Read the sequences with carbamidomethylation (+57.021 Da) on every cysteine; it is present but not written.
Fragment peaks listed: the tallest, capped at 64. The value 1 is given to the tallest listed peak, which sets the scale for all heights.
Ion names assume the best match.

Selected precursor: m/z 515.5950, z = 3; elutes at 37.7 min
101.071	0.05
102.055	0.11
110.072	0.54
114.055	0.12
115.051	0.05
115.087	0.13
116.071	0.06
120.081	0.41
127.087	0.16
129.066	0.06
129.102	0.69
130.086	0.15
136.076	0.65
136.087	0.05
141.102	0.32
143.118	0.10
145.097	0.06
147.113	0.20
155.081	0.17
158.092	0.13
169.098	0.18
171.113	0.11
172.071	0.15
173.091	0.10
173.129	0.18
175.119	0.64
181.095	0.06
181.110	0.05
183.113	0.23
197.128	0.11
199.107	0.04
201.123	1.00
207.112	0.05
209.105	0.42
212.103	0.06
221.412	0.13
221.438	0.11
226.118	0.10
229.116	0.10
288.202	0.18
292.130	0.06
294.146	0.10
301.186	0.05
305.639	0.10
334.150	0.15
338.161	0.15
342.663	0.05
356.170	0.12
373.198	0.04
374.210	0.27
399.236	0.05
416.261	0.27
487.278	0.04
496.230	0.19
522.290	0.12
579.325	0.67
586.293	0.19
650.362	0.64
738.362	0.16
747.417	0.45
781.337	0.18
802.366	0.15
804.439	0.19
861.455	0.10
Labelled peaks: Imm-Q (101.071), Imm-H (110.072), internal GG (115.051), Imm-F (120.081), internal GP-CO (127.087), Imm-Y (136.076), internal PA-CO (141.102), internal GP (155.081), y1-NH3 (158.092), internal PA (169.098), internal GGG (172.071), y1 (175.119), a2 (181.110), b2 (209.105), internal GGP (212.103), internal GPA (226.118), y2 (288.202), internal YQ (292.130), b5-NH3 2+ (305.639), b6-NH3 2+ (334.150), b3-H2O (338.161), b6 2+ (342.663), b3 (356.170), y6 2+ (374.210), y3-NH3 (399.236), y3 (416.261), y4 (579.325), y5 (650.362), y6 (747.417), b8-NH3 (781.337), y7 (804.439), y8 (861.455)
Assignment: HAFRN[Deamidated]GGGPAYQLR 98%
Mods: deamidation on N5
Formula: C68H101N23O19
Precursor mass error: -0.8 ppm
Matched intensity: 61%
Cleavages seen: 10 of 13
From protein: Pleckstrin homology domain-containing family A member 6 (PLEKHA6, Q9Y2H5)
Position in protein: 394-407
Taxon: Homo sapiens
Order not fixed by the main ion series: H1-A2, R4-G6

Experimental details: Sample origin: Homo sapiens. Sample details: material: colon tissue; method: LC-MS/MS, Q Exactive HF. Cleaved with trypsin. Ions fragmented via HCD.